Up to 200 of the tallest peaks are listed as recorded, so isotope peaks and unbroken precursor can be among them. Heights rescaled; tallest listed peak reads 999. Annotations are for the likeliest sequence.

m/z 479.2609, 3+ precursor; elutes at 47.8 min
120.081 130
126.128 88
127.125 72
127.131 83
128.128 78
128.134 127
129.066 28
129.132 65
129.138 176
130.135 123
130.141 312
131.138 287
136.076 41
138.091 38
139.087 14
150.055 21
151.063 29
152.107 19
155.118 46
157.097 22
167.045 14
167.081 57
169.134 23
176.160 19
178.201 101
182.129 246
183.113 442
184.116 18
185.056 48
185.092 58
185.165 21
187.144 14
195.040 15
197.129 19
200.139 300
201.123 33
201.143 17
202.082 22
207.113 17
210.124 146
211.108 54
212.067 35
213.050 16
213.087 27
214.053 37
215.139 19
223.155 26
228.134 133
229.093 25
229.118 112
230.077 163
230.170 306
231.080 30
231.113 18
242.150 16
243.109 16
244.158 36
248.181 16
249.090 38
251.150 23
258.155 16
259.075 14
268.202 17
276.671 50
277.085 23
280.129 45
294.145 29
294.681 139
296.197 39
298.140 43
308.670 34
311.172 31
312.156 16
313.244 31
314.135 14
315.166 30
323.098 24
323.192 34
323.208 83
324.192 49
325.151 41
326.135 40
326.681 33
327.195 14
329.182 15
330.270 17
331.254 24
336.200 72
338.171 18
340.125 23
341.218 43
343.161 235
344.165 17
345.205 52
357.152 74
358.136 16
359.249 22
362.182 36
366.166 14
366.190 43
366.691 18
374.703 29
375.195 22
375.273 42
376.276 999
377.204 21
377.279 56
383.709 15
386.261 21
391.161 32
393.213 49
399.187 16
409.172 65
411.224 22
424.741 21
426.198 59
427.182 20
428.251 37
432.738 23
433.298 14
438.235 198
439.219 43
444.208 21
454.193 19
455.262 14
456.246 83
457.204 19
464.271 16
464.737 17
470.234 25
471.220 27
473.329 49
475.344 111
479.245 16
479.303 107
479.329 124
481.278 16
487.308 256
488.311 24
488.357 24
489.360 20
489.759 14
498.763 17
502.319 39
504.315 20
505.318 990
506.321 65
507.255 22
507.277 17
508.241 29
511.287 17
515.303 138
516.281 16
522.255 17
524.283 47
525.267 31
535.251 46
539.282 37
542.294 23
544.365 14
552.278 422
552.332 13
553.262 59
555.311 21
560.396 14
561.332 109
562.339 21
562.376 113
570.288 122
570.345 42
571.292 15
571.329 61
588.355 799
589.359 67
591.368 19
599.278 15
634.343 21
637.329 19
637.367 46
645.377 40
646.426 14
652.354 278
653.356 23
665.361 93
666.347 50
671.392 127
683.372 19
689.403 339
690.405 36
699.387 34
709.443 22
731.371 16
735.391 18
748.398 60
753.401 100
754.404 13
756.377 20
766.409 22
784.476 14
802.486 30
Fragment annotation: y1 +K[+229.1629] = 376.276, y2 +E = 505.318, y3 +M[+15.9949] = 652.354, y3²⁺ = 326.681, y4 +T = 753.401, y4²⁺ = 377.204, b2 +QV = 228.134, b3 +L = 341.218, b4 +D = 456.246, b5 +N = 570.288, b6 +L = 683.372, y1-NH3 = 359.249, y2-H2O = 487.308, y2-H2O²⁺ = 244.158, y3-CH4SO = 588.355, y3-H2O = 634.343, y3-CH4SO²⁺ = 294.681, y4-CH4SO = 689.403, y4-H2O = 735.391, y4-CH4SO²⁺ = 345.205, y5-CH4SO = 802.486, y5-H2O²⁺ = 424.741, b2-H2O = 210.124, b2-NH3 = 211.108, b3-H2O = 323.208, b3-NH3 = 324.192, b4-H2O = 438.235, b4-NH3 = 439.219, b5-H2O = 552.278, b5-NH3 = 553.262, b6-H2O = 665.361, b6-NH3 = 666.347, b7-H2O = 766.409, a2 = 200.139, a4 = 428.251, a5 = 542.294, int. LT-CO = 187.144, int. LT-H2O = 197.129, int. LD-CO = 201.123, int. DN-CO = 202.082, int. LT = 215.139, int. LD = 229.118, int. DN = 230.077, int. TM[+15.9949]-H2O = 231.080, int. TM[+15.9949] = 249.090, int. M[+15.9949]E-H2O = 259.075, int. M[+15.9949]E = 277.085, int. NLT-H2O = 311.172, int. NLT = 329.182, int. LDN = 343.161, int. DNLT = 444.208, whole tag = 230.170, reporter = 126.128, reporter = 127.125, reporter = 127.131, reporter = 128.128, reporter = 128.134, reporter = 129.132, reporter = 129.138, reporter = 130.135, reporter = 130.141, reporter = 131.138, a2 iso1 = 201.143, int. LDN iso1 = 344.165, y1 iso1 = 377.279, y2-H2O iso1 = 488.311, y2 iso1 = 506.321, b5 iso1 = 571.292, y3-CH4SO iso1 = 589.359, y3 iso1 = 653.356, y4-CH4SO iso1 = 690.405, y4 iso1 = 754.404
Rank 1: QVLDNLTM[+15.9949]EK[+229.1629]
Confidence in the match: 0.99
Modifications: oxidation on M8 and a TMT 6/10/11-plex tag on K10; Theoretical neutral mass: 1434.7591 Da; Mass error: +1.2 ppm; Explained intensity: 64%; Protein match: Keratin, type I cytoskeletal 9 (KRT9, P35527); Taxon: Homo sapiens; Precursor neutral mass: 1434.761 Da; Order taken from the database: Q1-V2

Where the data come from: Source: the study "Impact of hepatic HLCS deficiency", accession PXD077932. Sample: Mus musculus. Cleaved with trypsin. Acquisition: HCD on Orbitrap Fusion Lumos.